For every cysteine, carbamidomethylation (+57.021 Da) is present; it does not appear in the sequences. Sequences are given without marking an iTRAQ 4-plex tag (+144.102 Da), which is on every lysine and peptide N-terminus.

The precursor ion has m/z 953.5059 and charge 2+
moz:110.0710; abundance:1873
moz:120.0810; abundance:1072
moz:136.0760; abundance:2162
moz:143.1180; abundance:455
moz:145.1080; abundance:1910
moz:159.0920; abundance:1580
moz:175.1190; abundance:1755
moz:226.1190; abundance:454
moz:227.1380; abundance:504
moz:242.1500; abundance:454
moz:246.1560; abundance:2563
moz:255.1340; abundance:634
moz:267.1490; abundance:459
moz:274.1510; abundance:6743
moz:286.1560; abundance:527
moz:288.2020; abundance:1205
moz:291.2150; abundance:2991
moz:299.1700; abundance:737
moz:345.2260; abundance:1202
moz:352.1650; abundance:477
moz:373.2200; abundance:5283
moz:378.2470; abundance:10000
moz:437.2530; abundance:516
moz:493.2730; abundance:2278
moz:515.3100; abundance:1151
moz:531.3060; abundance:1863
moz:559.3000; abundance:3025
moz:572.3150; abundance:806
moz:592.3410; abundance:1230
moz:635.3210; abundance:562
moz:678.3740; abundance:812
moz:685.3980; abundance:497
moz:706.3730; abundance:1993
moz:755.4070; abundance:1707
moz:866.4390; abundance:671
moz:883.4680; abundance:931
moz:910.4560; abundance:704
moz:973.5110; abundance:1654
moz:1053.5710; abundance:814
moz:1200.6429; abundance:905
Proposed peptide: EVWFFGLQYVDSK, probability 99%
Molecular formula: C87[13C]6H132N18[15N]2O23 | Precursor error: +3.0 ppm | Protein: Radixin (Rdx, P26043) | Species: Mus musculus
Labelled peaks:
120.0810	Imm-F
136.0760	Imm-Y
145.1080	tag ion
159.0920	Imm-W
242.1500	int. LQ
246.1560	a1
274.1510	b1
286.1560	int. VW
291.2150	y1
299.1700	int. GLQ
345.2260	a2
352.1650	int. FFG
373.2200	b2
378.2470	y2
493.2730	y3
531.3060	a3
559.3000	b3
592.3410	y4
678.3740	a4
706.3730	b4
755.4070	y5
866.4390	y6-NH3
883.4680	y6
910.4560	b6
1053.5710	y8
1200.6429	y9

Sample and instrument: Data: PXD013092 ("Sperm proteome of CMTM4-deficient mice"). Organism: Mus musculus. Experimental condition: material: sperm; itraq mix: Cmtm4 knockout and wild type. Protease for the digest: trypsin. Instrument for these spectra: Q Exactive.